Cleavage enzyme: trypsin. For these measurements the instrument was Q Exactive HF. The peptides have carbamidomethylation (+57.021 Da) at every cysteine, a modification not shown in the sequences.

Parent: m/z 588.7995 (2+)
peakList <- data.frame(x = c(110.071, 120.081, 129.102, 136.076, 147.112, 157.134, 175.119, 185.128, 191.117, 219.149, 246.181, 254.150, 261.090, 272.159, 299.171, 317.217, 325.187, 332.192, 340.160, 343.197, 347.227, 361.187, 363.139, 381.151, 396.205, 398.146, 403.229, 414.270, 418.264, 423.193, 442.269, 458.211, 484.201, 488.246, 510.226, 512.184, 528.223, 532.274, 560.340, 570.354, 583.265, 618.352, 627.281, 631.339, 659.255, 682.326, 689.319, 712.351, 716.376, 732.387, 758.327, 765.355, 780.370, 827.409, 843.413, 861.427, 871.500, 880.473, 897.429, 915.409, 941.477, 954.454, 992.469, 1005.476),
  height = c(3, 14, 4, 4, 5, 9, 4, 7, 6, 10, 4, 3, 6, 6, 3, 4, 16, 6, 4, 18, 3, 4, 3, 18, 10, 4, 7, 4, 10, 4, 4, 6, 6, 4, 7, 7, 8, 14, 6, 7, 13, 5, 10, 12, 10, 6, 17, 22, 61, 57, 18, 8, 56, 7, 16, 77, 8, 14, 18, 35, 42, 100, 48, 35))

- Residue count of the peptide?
  Residue count: 11.

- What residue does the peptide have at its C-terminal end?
  K, lysine.

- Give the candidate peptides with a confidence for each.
  * ALMETVEANAK [99%]

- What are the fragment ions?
  861.43 is y8 | 732.39 is y7 | 992.47 is y9 | 843.41 is y8-H2O | 532.27 is y5 | 631.34 is y6 | 157.13 is a2 | 185.13 is b2 | 403.23 is y4 | 332.19 is y3 | 147.11 is y1 | 129.10 is y1-H2O